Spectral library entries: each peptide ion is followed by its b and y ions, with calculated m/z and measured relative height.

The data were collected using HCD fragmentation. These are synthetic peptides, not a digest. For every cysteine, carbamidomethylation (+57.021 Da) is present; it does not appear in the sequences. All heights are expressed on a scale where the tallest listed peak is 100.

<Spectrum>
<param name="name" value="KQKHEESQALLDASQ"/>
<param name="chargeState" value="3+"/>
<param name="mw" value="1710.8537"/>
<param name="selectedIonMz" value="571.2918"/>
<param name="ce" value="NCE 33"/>
<MZ>147.08 234.11 257.16 305.15 385.26 390.70 434.22 498.25 533.77 590.31 646.85 651.36 704.36 717.38 739.88 780.40 783.40 995.49 1066.53 1179.61</MZ>
<rel>100 44 3 2 3 2 2 8 38 46 15 2 26 2 12 2 6 1 2 2</rel>
<assignment>"y1" "y2" "b2" "y3" "b3" "b6(2+)" "b7(2+)" "b8(2+)" "b9(2+)" "b10(2+)" "b11(2+)" "b5" "b12(2+)" "y7" "b13(2+)" "b6" "b14(2+)" "b8" "b9" "b10"</assignment>
</Spectrum>

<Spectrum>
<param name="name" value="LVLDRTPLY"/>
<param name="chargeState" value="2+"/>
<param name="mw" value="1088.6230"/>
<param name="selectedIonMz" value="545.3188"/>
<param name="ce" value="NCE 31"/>
<MZ>182.08 213.16 295.17 349.71 392.22 398.24 439.24 493.27 597.37 649.37 698.42 764.39 795.47 877.48 908.56 976.55</MZ>
<rel>26 38 1 2 5 3 2 1 2 5 8 17 3 100 14 9</rel>
<assignment>"y1" "b2" "y2" "b6(2+)" "y3" "b7(2+)" "y7(2+)" "y4" "b5" "y5" "b6" "y6" "b7" "y7" "b8" "y8"</assignment>
</Spectrum>

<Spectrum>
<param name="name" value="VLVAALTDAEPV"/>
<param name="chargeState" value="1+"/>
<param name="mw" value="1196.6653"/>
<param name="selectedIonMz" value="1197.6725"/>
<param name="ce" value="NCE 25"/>
<MZ>213.16 215.14 312.23 344.18 383.27 454.30 530.25 567.39 631.29 668.43 744.38 783.46 815.41 854.50 983.54 1080.59</MZ>
<rel>3 12 5 1 12 51 12 69 5 32 3 56 2 88 100 3</rel>
<assignment>"b2" "y2" "b3" "y3" "b4" "b5" "y5" "b6" "y6" "b7" "y7" "b8" "y8" "b9" "b10" "b11"</assignment>
</Spectrum>

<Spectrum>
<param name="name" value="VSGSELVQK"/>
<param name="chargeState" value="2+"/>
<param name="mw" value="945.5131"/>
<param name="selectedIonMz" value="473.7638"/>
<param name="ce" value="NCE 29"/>
<MZ>147.11 187.11 275.17 352.20 374.24 424.23 487.32 573.29 616.37 703.40 760.42 847.45</MZ>
<rel>5 35 15 1 11 3 8 6 7 9 80 100</rel>
<assignment>"y1" "b2" "y2" "y6(2+)" "y3" "y8(2+)" "y4" "b6" "y5" "y6" "y7" "y8"</assignment>
</Spectrum>